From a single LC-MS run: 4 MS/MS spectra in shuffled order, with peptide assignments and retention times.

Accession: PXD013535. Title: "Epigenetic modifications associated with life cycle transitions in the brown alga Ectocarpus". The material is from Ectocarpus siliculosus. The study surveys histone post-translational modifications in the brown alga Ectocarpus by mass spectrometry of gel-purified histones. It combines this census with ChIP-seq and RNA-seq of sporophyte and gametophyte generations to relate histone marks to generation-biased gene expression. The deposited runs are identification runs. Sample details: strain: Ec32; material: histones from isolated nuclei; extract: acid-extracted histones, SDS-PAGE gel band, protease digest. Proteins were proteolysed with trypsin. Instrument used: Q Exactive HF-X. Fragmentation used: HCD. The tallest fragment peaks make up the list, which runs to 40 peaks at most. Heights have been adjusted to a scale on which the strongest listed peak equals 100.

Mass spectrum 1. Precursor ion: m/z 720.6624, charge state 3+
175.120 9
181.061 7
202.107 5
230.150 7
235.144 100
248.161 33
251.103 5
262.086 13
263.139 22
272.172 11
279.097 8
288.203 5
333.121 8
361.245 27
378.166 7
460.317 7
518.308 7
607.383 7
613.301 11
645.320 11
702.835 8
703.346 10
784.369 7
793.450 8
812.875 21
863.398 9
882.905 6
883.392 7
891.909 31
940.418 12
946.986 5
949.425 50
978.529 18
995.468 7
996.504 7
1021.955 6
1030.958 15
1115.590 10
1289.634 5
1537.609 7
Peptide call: VYDGTGYDC[Propionamide]HGQGEFVLTK
Confidence: 0.90
Runners-up: none found
Marked peaks: 235.144 -> a2, 949.425 -> y17^2, 248.161 -> y2, 891.909 -> y16^2, 361.245 -> y3, 263.139 -> b2, 812.875 -> y14^2, 978.529 -> y9, 1030.958 -> y18^2, 940.418 -> y17-18^2, 645.320 -> y11^2, 1115.590 -> y10, 863.398 -> y15^2, 279.097 -> internal YD, 793.450 -> y7, 702.835 -> y12^2, 230.150 -> y2-18, 378.166 -> b3, 784.369 -> y13^2, 607.383 -> y5, 460.317 -> y4, 883.392 -> y16-17^2, 882.905 -> y16-18^2, 1021.955 -> y18-18^2, 1289.634 -> y11, 251.103 -> internal YD-28
Recorded at 51.9 min

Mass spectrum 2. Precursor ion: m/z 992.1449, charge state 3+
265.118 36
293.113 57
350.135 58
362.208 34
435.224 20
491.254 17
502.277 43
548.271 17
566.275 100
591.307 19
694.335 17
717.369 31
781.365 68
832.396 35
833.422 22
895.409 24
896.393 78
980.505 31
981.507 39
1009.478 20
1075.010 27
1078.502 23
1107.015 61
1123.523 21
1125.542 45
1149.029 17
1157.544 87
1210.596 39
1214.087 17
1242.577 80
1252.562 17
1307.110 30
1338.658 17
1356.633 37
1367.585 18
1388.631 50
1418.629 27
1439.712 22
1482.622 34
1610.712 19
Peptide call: VVYEGLTGGLDFLKDDENIN[Deamidated]SQPFM[Oxidation]R
Confidence: 0.90
Runners-up: VVYEGLTGGLDFLKDDENIN[Deamidated]SQP[Oxidation]FMR (0.05)
The fragments leave the site open.
Marked peaks under the best match: 566.275 -> y4, 1157.544 -> y20^2, 896.393 -> y7, 781.365 -> y6, 1107.015 -> y19^2, 350.135 -> internal YEG, 293.113 -> internal YE, 1388.631 -> y24^2, 1125.542 -> y20-64^2, 502.277 -> y4-64, 265.118 -> internal YE-28, 832.396 -> y7-64, 1482.622 -> y12, 362.208 -> b3, 717.369 -> y6-64, 1307.110 -> y23^2, 1075.010 -> y19-64^2, 1078.502 -> y18^2, 1123.523 -> y9, 1009.478 -> y8, 1610.712 -> y13, 1367.585 -> y11, 694.335 -> y5, 548.271 -> b5, 1252.562 -> y10, 491.254 -> b4, 1214.087 -> y21^2, 1149.029 -> y20-17^2
Recorded at 85.7 min

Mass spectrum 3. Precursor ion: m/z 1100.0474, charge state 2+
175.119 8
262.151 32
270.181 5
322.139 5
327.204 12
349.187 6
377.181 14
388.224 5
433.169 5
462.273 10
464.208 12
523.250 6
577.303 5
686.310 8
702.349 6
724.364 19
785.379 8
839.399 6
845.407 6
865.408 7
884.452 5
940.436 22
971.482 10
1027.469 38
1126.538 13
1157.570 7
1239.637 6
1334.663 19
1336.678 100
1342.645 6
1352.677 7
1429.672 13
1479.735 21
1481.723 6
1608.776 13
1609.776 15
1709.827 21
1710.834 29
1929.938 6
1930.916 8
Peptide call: GVIGYTEE[Methyl]PLVSTDFISDSR
Confidence: 0.90
Runners-up: none found
Marked peaks: 1336.678 -> y12, 1027.469 -> y9, 262.151 -> y2, 1710.834 -> y15 13C, 940.436 -> y8, 1479.735 -> y13, 1709.827 -> y15, 724.364 -> y6, 1609.776 -> y14 13C, 377.181 -> y3, 1608.776 -> y14, 1126.538 -> y10, 327.204 -> b4, 464.208 -> y4, 175.119 -> y1, 1239.637 -> y11, 845.407 -> b8-18, 702.349 -> b7-18, 839.399 -> y7, 270.181 -> b3, 322.139 -> internal GYT
Recorded at 87.0 min

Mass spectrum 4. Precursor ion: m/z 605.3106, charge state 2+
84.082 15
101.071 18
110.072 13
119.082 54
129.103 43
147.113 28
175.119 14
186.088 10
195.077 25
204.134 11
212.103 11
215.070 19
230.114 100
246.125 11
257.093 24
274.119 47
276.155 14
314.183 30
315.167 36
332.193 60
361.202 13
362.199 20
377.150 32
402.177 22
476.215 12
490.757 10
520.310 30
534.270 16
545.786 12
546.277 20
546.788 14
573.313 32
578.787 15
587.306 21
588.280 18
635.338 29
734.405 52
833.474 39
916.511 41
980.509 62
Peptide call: TQM[Oxidation]VVDGTSKK
Confidence: 0.99
Runners-up: none found
Marked peaks: 230.114 -> b2, 980.509 -> y9, 734.405 -> y7, 129.103 -> y1-18, 916.511 -> y9-64, 833.474 -> y8, 573.313 -> p-64^2, 377.150 -> b3, 520.310 -> y5, 635.338 -> y6, 147.113 -> y1, 546.277 -> y10-17^2, 101.071 -> Q immonium, 84.082 -> K-17 immonium, 476.215 -> b4, 545.786 -> y10-18^2, 212.103 -> b2-18, 490.757 -> y9^2
Recorded at 17.8 min